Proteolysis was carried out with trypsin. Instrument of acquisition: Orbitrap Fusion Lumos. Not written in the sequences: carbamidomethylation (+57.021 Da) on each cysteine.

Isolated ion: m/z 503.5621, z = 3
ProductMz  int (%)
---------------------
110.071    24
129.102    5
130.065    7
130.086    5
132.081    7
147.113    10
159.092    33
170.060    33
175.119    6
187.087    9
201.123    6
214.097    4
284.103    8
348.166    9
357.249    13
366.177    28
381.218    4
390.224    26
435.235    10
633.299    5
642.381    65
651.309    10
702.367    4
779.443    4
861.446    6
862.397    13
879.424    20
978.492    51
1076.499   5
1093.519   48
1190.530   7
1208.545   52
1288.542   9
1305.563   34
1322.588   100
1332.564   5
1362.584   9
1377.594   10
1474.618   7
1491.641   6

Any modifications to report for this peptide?
None.

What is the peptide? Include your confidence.
WNDDVCQRPYR (99%)

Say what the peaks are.
1322.588: y10, 1208.545: y9, 978.492: y7, 1093.519: y8, 1305.563: y10-17, 159.092: immonium W, 879.424: y6, 862.397: y6-17, 435.235: y3, 284.103: b2-17, 1190.530: y9-18, 175.119: y1, 1076.499: y8-17, 702.367: y5-17